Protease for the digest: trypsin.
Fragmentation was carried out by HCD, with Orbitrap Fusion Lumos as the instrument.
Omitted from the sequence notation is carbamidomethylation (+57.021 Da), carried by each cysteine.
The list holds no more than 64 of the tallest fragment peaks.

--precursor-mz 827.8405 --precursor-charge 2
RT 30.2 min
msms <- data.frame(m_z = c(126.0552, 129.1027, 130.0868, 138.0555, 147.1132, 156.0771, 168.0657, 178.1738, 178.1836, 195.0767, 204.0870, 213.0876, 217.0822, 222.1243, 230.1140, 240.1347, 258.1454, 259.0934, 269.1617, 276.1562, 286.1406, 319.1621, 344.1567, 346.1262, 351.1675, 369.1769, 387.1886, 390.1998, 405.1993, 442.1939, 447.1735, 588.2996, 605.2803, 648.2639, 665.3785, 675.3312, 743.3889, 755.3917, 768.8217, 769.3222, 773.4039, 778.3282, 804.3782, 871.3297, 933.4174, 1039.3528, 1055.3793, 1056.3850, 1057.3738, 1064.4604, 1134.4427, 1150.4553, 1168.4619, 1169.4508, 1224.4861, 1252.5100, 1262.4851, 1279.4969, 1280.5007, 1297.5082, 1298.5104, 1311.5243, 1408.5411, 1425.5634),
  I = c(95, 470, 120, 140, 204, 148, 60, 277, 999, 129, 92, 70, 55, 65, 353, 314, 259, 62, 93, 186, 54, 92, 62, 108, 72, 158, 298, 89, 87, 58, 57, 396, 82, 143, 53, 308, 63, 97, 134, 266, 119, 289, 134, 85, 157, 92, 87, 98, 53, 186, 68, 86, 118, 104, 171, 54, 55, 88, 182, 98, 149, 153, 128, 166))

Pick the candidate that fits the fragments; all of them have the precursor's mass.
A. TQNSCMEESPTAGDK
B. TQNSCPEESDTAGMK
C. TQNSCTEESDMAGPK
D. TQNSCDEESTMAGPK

TQNSCMEESPTAGDK, listed as A.

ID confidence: 99%
Peak annotations:
y1-H2O: 129.1027
y1-NH3: 130.0868
y1: 147.1132
b2-NH3: 213.0876
b2: 230.1140
int SPT: 286.1406
y3: 319.1621
b3: 344.1567
int EES: 346.1262
y4: 390.1998
int PTAGD: 442.1939
y6: 588.2996
y7: 675.3312
y8: 804.3782
y9: 933.4174
y10: 1064.4604
y11: 1224.4861
y12: 1311.5243
y13-NH3: 1408.5411
y13: 1425.5634